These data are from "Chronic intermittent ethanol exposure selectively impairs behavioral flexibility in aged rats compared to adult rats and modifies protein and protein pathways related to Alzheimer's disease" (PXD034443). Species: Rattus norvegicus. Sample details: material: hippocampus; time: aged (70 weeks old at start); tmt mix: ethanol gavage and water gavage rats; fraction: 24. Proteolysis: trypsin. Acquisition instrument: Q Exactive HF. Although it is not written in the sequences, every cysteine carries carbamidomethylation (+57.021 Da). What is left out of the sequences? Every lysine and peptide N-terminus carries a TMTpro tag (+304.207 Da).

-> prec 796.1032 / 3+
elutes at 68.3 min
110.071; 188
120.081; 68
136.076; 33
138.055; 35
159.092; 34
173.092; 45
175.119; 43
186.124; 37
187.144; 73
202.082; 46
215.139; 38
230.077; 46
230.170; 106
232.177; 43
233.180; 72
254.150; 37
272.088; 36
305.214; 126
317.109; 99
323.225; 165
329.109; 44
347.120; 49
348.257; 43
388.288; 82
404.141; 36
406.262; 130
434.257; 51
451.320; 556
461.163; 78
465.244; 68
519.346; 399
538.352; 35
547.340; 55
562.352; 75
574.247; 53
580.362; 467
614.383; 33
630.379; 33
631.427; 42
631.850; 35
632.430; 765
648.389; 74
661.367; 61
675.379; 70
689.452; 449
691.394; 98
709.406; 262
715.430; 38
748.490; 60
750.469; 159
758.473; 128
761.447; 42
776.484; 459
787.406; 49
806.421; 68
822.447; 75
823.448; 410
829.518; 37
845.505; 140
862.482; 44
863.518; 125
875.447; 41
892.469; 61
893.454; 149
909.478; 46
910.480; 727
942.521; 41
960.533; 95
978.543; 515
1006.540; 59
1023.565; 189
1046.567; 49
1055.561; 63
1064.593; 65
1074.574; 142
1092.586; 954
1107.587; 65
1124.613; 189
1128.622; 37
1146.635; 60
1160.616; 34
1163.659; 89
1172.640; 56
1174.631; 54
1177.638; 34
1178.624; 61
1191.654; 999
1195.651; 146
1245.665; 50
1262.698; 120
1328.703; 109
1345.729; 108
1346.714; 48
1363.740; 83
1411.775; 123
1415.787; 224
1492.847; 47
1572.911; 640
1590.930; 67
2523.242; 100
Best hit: TILGSSDNVATLSNEEK
Chance of being right: 0.99
Modified residues: only the fixed ones; Molecular formula: C89[13C]14H174N22[15N]4O37; Theoretical neutral mass: 2385.2884 Da; Error: -0.3 ppm; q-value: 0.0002; Precursor neutral mass: 2385.288 Da
Identified fragments: 451.320 is y1; 580.362 is y2; 709.406 is y3; 823.448 is y4; 910.480 is y5; 1023.565 is y6; 1124.613 is y7; 1195.651 is y8; 406.262 is b1; 519.346 is b2; 632.430 is b3; 689.452 is b4; 776.484 is b5; 863.518 is b6; 978.543 is b7; 1092.586 is b8; 1191.654 is b9; 1262.698 is b10; 1363.740 is b11; 562.352 is y2-H2O; 691.394 is y3-H2O; 806.421 is y4-NH3; 892.469 is y5-H2O; 893.454 is y5-NH3; 1006.540 is y6-NH3; 1107.587 is y7-NH3; 1177.638 is y8-H2O; 1178.624 is y8-NH3; 758.473 is b5-H2O; 845.505 is b6-H2O; 960.533 is b7-H2O; 1074.574 is b8-H2O; 1174.631 is b9-NH3; 1245.665 is b10-NH3; 1345.729 is b11-H2O; 1346.714 is b11-NH3; 748.490 is a5; 1064.593 is a8; 1163.659 is a9; 173.092 is int AT; 187.144 is int TL-CO; 202.082 is int SN; 215.139 is int TL; 230.077 is int DN; 317.109 is int SDN; 347.120 is int GSSD; 404.141 is int SSDN; 305.214 is intact tag